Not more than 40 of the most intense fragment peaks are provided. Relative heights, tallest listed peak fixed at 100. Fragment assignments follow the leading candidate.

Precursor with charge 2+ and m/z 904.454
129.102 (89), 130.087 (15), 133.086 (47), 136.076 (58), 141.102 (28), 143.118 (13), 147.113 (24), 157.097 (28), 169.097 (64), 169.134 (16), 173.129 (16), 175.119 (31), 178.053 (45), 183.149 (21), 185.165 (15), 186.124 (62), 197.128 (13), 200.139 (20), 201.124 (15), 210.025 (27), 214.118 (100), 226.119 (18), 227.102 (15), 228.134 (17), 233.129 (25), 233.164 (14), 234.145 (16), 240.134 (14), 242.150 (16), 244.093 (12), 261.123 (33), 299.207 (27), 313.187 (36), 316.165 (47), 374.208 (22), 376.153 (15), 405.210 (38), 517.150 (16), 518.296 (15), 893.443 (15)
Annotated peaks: 147.113 -> y1; 234.145 -> y2; 405.210 -> y4; 518.296 -> y5; 893.443 -> y8; 157.097 -> b2; 214.118 -> b3; 130.087 -> y1-NH3; 129.102 -> a2; 186.124 -> a3; 228.134 -> internal GGL; 316.165 -> internal PAF
Top candidate: VGGLPAFLC[Carbamidomethyl]NNFIGNSK (0.90)
Mods: carbamidomethylation on C9; Chemical formula: C81H126N22O23S; Monoisotopic mass: 1806.9087 Da; Share of listed intensity explained: 40%; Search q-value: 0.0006; Neutral mass: 1806.893 Da

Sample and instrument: Sampled organism(s): Xenopus laevis. Conditions of this sample: material: oocyte lysate, cross-linked, size-exclusion void-volume fractions; time: stage II oocyte. Digest: trypsin. Run on Q Exactive.